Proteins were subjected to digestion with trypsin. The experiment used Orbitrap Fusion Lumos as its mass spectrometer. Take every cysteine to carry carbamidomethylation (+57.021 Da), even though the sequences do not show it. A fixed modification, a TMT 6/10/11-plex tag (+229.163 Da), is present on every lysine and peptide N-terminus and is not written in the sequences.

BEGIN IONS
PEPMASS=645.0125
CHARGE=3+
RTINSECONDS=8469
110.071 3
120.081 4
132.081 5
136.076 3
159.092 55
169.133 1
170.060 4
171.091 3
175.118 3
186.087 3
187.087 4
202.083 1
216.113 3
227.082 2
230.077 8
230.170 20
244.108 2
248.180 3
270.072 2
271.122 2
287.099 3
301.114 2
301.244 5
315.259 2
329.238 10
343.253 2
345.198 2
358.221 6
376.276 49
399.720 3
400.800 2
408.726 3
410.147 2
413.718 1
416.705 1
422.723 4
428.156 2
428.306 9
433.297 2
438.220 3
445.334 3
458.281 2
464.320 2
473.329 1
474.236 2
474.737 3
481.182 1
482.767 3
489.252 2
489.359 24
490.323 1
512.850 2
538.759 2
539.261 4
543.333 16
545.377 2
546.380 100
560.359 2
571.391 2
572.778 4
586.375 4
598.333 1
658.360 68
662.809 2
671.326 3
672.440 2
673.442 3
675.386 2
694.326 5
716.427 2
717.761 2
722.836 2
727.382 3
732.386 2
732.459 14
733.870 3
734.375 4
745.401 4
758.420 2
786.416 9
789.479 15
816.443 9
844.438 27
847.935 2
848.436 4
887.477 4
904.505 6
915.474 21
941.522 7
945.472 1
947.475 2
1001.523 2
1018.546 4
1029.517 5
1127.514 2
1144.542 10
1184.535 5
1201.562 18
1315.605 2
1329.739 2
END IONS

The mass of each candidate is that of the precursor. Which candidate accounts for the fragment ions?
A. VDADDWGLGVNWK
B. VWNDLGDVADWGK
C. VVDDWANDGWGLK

C fits best.

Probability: 99%
Ions assigned: {"immonium W": 159.09, "internal-AN": 186.09, "internal-ND-CO": 202.08, "internal-GW-CO": 216.11, "internal-ND": 230.08, "intact tag": 230.17, "internal-GW": 244.11, "internal-NDG": 287.10, "internal-AND": 301.11, "a1": 301.24, "b1": 329.24, "y4-NH3++": 358.22, "y1": 376.28, "b2": 428.31, "y2": 489.36, "b3": 543.33, "y3": 546.38, "b4": 658.36, "y4": 732.46, "y5": 789.48, "a5": 816.44, "b5": 844.44, "y6-NH3": 887.48, "y6": 904.51, "b6": 915.47, "y7-NH3": 1001.52, "y7": 1018.55, "b7": 1029.52, "b8-NH3": 1127.51, "b8": 1144.54, "b9-NH3": 1184.54, "b9": 1201.56}